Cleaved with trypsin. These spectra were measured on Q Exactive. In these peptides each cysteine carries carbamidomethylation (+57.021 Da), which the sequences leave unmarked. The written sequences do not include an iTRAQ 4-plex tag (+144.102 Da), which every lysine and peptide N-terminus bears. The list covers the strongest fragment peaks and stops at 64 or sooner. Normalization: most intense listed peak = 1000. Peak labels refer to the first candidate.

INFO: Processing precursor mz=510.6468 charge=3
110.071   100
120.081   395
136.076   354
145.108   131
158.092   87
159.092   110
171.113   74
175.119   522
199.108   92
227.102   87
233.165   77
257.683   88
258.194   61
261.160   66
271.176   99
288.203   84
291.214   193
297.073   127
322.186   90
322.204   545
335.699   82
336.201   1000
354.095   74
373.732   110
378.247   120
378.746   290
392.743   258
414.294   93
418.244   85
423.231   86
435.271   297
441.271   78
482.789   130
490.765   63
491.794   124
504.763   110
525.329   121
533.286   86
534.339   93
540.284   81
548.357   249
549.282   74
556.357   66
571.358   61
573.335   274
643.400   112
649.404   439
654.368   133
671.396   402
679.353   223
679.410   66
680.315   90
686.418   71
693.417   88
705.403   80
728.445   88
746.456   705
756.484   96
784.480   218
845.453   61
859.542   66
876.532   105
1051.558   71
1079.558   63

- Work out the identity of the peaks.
  b4 2+ = 336.201, y6 = 746.456, y1 = 175.119, y5 = 649.404, b4 = 671.396, immonium F = 120.081, y3 = 435.271, b5 2+ = 392.743, y4 = 548.357, b5 = 784.480, b4-NH3 = 654.368, intact tag = 145.108, b7-H2O 2+ = 482.789, b7 2+ = 491.794, b3-NH3 = 525.329, a4 = 643.400, y6 2+ = 373.732, y2-NH3 = 271.176, a5 = 756.484, b2 = 414.294, PT internal = 199.108, y6-H2O = 728.445, y1-NH3 = 158.092, y3-NH3 = 418.244, y2 = 288.203, b6 2+ = 441.271, LF-CO internal = 233.165, PT-CO internal = 171.113, LF internal = 261.160, y7 = 859.542, b1 = 258.194

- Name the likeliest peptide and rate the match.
  1) LRQELPTLFLR	confident, 99%

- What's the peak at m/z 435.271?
  m/z 435.271 = y3; the last 3 residues (FLR), charge 1+.

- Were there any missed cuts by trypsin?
  1: after R2.

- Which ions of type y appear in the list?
  y1, y2, y3, y4, y5, y6 and y7.

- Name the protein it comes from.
  Uncharacterized protein (2310061I04Rik, Q3UM69), residues 178 to 188.